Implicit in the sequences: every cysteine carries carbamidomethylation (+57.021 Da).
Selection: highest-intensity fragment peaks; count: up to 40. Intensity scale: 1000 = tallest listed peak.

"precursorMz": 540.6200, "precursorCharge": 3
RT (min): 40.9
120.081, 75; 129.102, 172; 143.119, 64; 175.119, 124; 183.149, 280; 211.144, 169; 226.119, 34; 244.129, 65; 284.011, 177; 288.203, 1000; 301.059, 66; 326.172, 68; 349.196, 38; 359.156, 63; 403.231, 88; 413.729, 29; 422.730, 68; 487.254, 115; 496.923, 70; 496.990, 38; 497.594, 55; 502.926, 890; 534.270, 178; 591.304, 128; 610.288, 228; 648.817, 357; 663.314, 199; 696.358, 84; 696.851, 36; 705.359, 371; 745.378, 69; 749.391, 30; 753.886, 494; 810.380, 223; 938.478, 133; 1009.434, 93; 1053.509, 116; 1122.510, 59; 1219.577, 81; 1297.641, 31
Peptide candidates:
1. LPLDKDKFEMDLR (99%)
Modified residues: none
Mass error: -0.4 ppm
Share of listed intensity explained: 80%
Backbone bonds with an ion: 12 of 12
Protein match: Plasmalemma vesicle-associated protein (PLVAP, Q9BX97)
Location: 226-238
Organism: Homo sapiens
Neutral mass: 1618.838 Da
Order taken from the database: none
What each peak is: y2 at 288.203, y12+++ at 502.926, y12++ at 753.886, y11++ at 705.359, y10++ at 648.817, a2 at 183.149, y6 at 810.380, y5 at 663.314, y4 at 534.270, b2 at 211.144, y7 at 938.478, y9++ at 591.304, y1 at 175.119, y8 at 1053.509, internal DKDK at 487.254, y3 at 403.231, y11-H2O++ at 696.358, F immonium at 120.081, y12-NH3++ at 745.378, internal PLD at 326.172, internal DK at 244.129, internal DKD at 359.156, y11-NH3++ at 696.851

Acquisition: Sample origin: Homo sapiens. Precursor fragmentation: HCD.